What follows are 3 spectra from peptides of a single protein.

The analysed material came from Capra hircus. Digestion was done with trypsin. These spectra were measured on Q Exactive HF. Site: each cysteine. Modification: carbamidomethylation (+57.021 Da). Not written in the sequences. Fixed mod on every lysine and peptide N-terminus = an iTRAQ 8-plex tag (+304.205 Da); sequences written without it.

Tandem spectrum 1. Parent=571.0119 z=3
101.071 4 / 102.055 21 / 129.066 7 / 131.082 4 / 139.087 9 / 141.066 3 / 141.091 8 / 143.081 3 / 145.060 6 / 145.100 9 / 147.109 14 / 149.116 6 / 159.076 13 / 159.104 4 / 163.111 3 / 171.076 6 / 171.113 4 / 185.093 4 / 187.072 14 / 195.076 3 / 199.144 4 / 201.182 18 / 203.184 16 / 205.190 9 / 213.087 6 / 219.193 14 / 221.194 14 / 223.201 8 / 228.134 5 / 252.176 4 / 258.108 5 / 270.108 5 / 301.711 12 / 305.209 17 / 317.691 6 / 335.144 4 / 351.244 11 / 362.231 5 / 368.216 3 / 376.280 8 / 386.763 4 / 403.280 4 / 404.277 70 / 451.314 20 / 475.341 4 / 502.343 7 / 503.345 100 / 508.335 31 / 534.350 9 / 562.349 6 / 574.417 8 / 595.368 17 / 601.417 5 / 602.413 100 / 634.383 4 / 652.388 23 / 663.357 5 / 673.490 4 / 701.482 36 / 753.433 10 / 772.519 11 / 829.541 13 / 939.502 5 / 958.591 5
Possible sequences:
  VVVVAGETGSGK 0.99
Marked peaks: 503.35 is b2, 602.41 is b3, 404.28 is b1, 701.48 is b4, 508.34 is y2, 652.39 is y4, 102.06 is imm E, 451.31 is y1, 595.37 is y3, 305.21 is intact tag, 187.07 is internal-GE, 159.08 is internal-TG, 829.54 is b6, 772.52 is b5, 753.43 is y5, 376.28 is a1, 574.42 is a3, 129.07 is internal-AG, 317.69 is y4-H2O^2+, 145.06 is internal-GS, 258.11 is internal-AGE, 228.13 is internal-VAG, 958.59 is b7, 939.50 is y7, 171.11 is internal-VA, 131.08 is internal-TG-CO, 199.14 is internal-VV, 673.49 is a4, 101.07 is internal-AG-CO, 634.38 is y4-H2O, 141.07 is internal-TG-H2O, 368.22 is y5-H2O^2+

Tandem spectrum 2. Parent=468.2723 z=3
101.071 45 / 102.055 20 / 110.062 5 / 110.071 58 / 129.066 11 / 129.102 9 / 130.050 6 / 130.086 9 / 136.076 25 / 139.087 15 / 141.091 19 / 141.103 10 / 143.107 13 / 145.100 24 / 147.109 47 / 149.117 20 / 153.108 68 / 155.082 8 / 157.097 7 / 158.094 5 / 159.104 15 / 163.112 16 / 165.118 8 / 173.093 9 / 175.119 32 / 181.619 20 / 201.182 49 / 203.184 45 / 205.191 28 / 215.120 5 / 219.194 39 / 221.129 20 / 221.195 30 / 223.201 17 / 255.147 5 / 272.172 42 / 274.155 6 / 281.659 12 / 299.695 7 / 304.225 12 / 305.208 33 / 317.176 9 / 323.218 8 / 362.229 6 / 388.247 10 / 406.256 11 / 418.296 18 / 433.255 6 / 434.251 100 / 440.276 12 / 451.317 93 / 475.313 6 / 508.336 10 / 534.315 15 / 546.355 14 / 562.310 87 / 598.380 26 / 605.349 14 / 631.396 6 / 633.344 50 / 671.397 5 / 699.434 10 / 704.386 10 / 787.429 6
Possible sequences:
  EQAATFK 0.99
Marked peaks: 434.25 is b1, 451.32 is y1, 562.31 is b2, 633.34 is b3, 101.07 is imm Q, 305.21 is intact tag, 598.38 is y2, 102.06 is imm E, 534.32 is a2, 605.35 is a3, 406.26 is a1, 699.43 is y3, 704.39 is b4, 299.70 is y2^2+, 787.43 is b5-H2O

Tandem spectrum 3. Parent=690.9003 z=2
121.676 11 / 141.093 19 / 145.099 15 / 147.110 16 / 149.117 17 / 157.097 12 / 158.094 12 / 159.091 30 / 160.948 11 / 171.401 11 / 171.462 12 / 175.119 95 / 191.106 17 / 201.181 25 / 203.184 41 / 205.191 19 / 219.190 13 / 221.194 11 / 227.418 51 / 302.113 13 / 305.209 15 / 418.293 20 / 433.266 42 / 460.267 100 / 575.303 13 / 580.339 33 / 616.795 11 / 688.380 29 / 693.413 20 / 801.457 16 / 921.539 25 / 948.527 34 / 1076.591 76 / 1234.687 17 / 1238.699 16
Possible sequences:
  QFLIDWVR 0.99
Marked peaks: 460.27 is y3, 175.12 is y1, 433.27 is b1, 948.53 is y7, 580.34 is b2, 159.09 is imm W, 688.38 is y5, 921.54 is b5, 693.41 is b3, 801.46 is y6, 575.30 is y4, 302.11 is internal-DW, 158.09 is y1-NH3

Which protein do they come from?
ATP-dependent RNA helicase DHX29 (DHX29, A0A8C2P8Z6).

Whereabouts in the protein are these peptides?
EQAATFK (271-277), QFLIDWVR (376-383), VVVVAGETGSGK (585-596).

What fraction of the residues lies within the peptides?
Of 1397 residues, they cover 27 (2%).